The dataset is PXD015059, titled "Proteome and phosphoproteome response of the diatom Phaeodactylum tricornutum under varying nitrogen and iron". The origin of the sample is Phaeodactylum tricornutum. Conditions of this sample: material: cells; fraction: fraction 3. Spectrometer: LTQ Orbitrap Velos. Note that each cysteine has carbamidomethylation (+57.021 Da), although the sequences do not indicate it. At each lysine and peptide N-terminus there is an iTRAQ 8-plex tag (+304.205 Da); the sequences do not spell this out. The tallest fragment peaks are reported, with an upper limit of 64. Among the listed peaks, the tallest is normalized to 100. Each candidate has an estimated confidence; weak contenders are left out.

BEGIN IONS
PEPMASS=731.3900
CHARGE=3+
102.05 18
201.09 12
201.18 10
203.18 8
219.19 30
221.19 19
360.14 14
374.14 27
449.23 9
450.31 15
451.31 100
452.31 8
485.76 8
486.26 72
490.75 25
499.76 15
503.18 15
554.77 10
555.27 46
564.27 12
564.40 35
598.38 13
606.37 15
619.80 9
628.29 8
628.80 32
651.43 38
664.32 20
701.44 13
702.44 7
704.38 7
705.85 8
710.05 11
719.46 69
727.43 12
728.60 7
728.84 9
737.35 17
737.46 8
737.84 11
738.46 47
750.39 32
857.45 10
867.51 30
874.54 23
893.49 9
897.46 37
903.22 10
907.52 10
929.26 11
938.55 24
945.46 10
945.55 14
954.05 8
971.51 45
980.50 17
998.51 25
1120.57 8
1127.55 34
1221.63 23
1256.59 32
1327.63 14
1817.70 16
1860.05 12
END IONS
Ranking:
  SLTLPEM[+15.9949]EPM[+15.9949]EFK [good, 90%]
  SLTLPEM[+15.9949]EP[+15.9949]MEFK [speculative, 5%]
Monoisotopic mass: 2191.1366 Da | Matched intensity: 38% | Precursor neutral mass: 2191.148 Da | Residues whose order the peaks leave open: S1-T3, P5-E6, M7-E8, P9-M10
Marked peaks for the first candidate: 102.05: imm(E); 374.14: PEM[+15.9949] internal; 451.31: y1; 452.31: y1 iso1; 486.26: y5²⁺; 503.18: PEM[+15.9949]E internal; 598.38: y2; 606.37: b3; 701.44: b4-H2O; 702.44: b4-H2O iso1; 710.05: parent-CH4SO³⁺; 719.46: b4; 727.43: y3; 737.35: y9²⁺; 737.84: y9²⁺ iso1; 907.52: y5-CH4SO; 945.55: b6; 971.51: y5; 1221.63: b8